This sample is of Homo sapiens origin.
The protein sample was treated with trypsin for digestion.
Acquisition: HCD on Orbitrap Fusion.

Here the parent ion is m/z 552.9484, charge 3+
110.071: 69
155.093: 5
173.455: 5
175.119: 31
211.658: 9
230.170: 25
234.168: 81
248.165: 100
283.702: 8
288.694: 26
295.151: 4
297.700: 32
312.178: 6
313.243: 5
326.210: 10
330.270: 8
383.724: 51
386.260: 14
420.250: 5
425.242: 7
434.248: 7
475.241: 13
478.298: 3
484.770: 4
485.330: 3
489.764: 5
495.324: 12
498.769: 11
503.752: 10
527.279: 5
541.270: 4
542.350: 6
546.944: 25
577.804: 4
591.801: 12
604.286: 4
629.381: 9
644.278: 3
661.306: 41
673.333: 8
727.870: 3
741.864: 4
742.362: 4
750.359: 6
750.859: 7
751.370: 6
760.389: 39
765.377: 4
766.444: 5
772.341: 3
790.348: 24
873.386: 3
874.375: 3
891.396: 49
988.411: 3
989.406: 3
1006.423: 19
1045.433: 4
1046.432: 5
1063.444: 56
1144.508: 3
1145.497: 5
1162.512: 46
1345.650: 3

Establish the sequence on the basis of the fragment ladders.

The neutral mass calculated from the precursor m/z 552.9484 and charge 3+ is 1655.823 Da.

y ladder, read from the C-terminal end, beginning with water plus a proton (19.018):
y1 175.119: +156.101 = R
y2 312.178: +137.059 = H
y3 475.241: +163.063 = Y
y4 604.286: +129.045 = E
y5 661.306: +57.020 = G
y6 790.348: +129.042 = E
y7 891.396: +101.048 = T
y8 1006.423: +115.027 = D
y9 1063.444: +57.021 = G
y10 1162.512: +99.068 = V
End of the y ladder to MH+: 494.32 = possibly H + K(+229.16)

b series | from N-terminus | start H+ (1.007):
b2 495.324: +494.317 = possibly H + K(+229.16)
b? 766.444: +271.120 = possibly D + R
b? 1345.650: +579.206 = a gap that this step does not resolve
Spacing between the final b ion and MH+ minus water: 293.17 = possibly H + R

That gives {494.317}VGDTEGEYHR; these steps do not settle the rest.

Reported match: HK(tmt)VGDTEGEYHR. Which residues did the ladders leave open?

- HK(tmt): calculated 494.317, observed 494.317
Its calculated mass is 1655.822 Da, and the precursor gives 1655.823.

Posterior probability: 0.99
Assignments: 248.165 [b2++], 110.071 [immonium H], 1063.444 [y9], 383.724 [b5++], 891.396 [y7], 1162.512 [y10], 661.306 [y5], 760.389 [y11++], 297.700 [b3++], 175.119 [y1], 288.694 [b3-H2O++], 230.170 [tag ion], 546.944 [precursor-H2O+++], 790.348 [y6], 1006.423 [y8], 475.241 [y3], 495.324 [b2], 591.801 [b9++], 498.769 [b7++], 326.210 [b4++], 629.381 [internal K(tmt)VGD], 673.333 [b10++], 434.248 [b6++], 425.242 [b6-H2O++], 312.178 [y2], 489.764 [b7-H2O++], 1046.432 [y9-H2O M+1], 766.444 [b5], 527.279 [b8++], 1045.433 [y9-H2O], 742.362 [b11++ M+1], 741.864 [b11++], 295.151 [y2-NH3], 604.286 [y4], 873.386 [y7-H2O], 772.341 [y6-H2O], 1144.508 [y10-H2O], 1345.650 [b10], 874.375 [y7-NH3], 478.298 [b2-NH3], 988.411 [y8-H2O], 644.278 [y5-NH3]